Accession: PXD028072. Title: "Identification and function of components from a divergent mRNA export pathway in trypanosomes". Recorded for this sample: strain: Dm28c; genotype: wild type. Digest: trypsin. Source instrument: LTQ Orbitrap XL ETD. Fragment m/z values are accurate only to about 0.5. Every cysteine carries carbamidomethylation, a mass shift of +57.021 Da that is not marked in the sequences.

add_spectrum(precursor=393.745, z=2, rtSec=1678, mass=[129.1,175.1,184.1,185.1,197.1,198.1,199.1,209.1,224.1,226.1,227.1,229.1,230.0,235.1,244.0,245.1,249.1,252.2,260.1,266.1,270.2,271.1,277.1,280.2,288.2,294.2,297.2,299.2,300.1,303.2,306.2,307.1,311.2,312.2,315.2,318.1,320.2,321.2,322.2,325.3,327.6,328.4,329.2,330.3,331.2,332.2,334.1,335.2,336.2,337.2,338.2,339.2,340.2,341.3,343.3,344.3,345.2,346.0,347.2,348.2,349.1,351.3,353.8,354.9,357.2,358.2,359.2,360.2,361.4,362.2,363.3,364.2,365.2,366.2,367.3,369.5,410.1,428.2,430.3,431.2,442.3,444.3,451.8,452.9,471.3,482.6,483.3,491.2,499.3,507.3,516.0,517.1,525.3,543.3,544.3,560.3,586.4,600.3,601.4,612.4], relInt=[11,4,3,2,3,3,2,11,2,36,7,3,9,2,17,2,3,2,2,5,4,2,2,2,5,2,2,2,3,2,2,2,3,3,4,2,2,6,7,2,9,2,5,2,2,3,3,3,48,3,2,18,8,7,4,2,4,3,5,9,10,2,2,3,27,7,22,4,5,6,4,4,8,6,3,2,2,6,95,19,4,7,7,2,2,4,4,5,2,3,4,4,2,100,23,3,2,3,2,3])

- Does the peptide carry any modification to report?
  Negative.

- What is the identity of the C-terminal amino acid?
  R = arginine.

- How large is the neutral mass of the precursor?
  Applying (m/z − 1.00728) × 2 yields 785.475 Da.

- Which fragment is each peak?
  {"y1": 175.1, "b2-H2O": 226.1, "b2": 244.0, "y2": 288.2, "a3": 329.2, "y6²⁺": 336.2, "b3-H2O": 339.2, "b3": 357.2, "b3 iso1": 358.2, "y3": 359.2, "y3 iso1": 360.2, "b4": 428.2, "y4": 430.3, "y4 iso1": 431.2, "b5": 499.3, "y5": 543.3, "y5 iso1": 544.3, "b6": 612.4}

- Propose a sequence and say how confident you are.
  DKLAAIR, 0.99

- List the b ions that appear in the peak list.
  b2, b3, b4, b5 and b6.

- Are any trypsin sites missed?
  It contains 1, located after K2.

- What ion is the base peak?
  The identity of the m/z 543.3 peak is y5: the last 5 residues (LAAIR), charge 1+.

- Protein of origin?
  Flagellar attachment zone protein 1 (TCDM_07343, V5BAB9), residues 88 to 94.